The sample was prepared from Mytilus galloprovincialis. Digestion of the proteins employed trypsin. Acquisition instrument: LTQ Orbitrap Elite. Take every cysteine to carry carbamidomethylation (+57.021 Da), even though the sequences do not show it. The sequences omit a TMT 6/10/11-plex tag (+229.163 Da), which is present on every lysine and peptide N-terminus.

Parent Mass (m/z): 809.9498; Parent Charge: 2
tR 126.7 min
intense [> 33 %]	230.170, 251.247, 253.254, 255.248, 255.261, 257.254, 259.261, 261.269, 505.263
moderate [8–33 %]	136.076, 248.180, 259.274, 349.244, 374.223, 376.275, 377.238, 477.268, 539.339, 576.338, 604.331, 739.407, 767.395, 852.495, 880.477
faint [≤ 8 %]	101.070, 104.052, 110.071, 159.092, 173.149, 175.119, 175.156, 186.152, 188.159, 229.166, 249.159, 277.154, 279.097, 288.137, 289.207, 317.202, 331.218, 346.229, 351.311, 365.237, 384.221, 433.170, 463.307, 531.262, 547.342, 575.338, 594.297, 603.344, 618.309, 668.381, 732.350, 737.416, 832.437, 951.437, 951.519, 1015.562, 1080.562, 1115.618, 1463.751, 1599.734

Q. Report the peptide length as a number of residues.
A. 10 residues in total.

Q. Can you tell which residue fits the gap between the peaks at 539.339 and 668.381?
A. Gap: 129.042 | Match: glutamate (E) | Residue mass: 129.043

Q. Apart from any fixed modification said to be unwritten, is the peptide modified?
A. The answer is no.

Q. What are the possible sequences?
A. SGMVYLAEYK [0.99]

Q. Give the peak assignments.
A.
m/z 104.052: imm. M
m/z 136.076: imm. Y
m/z 230.170: tag ion
m/z 288.137: int. GMV
m/z 289.207: a1
m/z 317.202: b1
m/z 346.229: a2
m/z 374.223: b2
m/z 376.275: y1
m/z 477.268: a3
m/z 505.263: b3
m/z 539.339: y2
m/z 576.338: a4
m/z 604.331: b4
m/z 668.381: y3
m/z 767.395: b5
m/z 852.495: y5
m/z 880.477: b6
m/z 951.519: b7
m/z 1015.562: y6
m/z 1080.562: b8